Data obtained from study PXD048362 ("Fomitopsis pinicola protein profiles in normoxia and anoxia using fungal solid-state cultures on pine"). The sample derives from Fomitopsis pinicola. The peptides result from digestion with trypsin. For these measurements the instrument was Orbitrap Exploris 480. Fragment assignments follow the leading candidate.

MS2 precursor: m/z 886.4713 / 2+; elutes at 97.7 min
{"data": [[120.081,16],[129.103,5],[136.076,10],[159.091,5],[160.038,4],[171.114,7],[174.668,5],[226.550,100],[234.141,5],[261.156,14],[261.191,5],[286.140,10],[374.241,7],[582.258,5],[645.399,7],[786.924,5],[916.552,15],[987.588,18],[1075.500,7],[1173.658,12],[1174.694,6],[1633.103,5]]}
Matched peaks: 261.156 [y(3) +GGK] | 374.241 [y(4) +I] | 645.399 [y(7) +TGL] | 916.552 [y(10) +ATV] | 987.588 [y(11) +A] | 1173.658 [y(12) +W] | 171.114 [b(2) +GL] | 286.140 [b(3) +D] | 129.103 [y(1)-18] | 582.258 [b(6)-17] | 159.091 [immonium W]
Putative peptide: GLDANQWAATVTGLIGGK
How sure: 90%
PTMs: none
Molecular formula: C78H126N22O25
Calculated mass: 1770.9264 Da
Precursor mass error: +0.9 ppm
Intensity explained: 38%
Cleavages seen: 8 of 17
Protein: Alanine--tRNA ligase (ALA1, S8E422)